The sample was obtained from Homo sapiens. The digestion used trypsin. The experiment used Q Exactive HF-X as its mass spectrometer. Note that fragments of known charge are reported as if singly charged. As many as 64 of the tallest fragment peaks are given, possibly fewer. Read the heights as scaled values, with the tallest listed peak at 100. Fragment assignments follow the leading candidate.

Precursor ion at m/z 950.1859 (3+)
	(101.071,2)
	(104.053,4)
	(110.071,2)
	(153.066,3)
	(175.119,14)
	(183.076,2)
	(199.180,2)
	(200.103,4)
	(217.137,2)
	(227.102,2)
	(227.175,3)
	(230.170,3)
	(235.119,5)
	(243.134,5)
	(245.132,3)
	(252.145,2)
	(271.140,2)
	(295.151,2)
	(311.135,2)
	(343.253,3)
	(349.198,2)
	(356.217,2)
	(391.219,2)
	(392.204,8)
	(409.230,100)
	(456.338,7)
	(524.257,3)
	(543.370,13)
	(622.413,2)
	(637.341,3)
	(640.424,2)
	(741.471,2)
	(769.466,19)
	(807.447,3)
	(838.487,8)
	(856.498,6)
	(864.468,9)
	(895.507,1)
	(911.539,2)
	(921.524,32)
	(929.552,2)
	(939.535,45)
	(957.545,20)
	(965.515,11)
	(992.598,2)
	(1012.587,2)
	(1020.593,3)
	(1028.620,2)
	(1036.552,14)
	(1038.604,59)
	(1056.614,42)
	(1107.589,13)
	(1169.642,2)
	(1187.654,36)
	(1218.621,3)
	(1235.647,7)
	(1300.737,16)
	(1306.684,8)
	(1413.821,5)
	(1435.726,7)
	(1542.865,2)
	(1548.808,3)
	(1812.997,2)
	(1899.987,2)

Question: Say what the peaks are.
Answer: imm(Q) = 101.071 | imm(M) = 104.053 | imm(H) = 110.071 | y1 = 175.119 | int(LL-CO) = 199.180 | int(AQ) = 200.103 | int(ML-CO) = 217.137 | int(PE) = 227.102 | int(LL) = 227.175 | whole tag = 230.170 | int(PH) = 235.119 | int(LE) = 243.134 | int(ML) = 245.132 | int(AQA) = 271.140 | y2-NH3 = 295.151 | b1 = 343.253 | int(LLE) = 356.217 | y3-H2O = 391.219 | y3-NH3 = 392.204 | y3 = 409.230 | b2 = 456.338 | y4 = 524.257 | b3 = 543.370 | b4-H2O = 622.413 | y5 = 637.341 | b4 = 640.424 | a5 = 741.471 | b5 = 769.466 | y7 = 807.447 | b6-H2O = 838.487 | b6 = 856.498 | y8 = 864.468 | a7 = 929.552 | b7-H2O = 939.535 | b7 = 957.545 | y9 = 965.515 | a8 = 1028.620 | y10 = 1036.552 | b8-H2O = 1038.604 | b8 = 1056.614 | y11 = 1107.589 | b9-H2O = 1169.642 | b9 = 1187.654 | y12-NH3 = 1218.621 | y12 = 1235.647 | b10 = 1300.737 | y13 = 1306.684 | b11 = 1413.821 | y14 = 1435.726 | b12 = 1542.865 | y15 = 1548.808 | b15 = 1812.997

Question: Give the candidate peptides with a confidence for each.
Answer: {"[TMT6plex]-LISPESTVMLLEAQAATGGIIDPHR": "99%"}

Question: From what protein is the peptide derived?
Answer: Desmoplakin (DSP, P15924), residues 2039 to 2063.

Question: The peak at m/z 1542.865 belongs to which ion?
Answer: The ion at m/z 1542.865 is b12, corresponding to the first 12 residues (LISPESTVMLLE), charge 1+.

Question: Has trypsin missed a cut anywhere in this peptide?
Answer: No missed cleavages.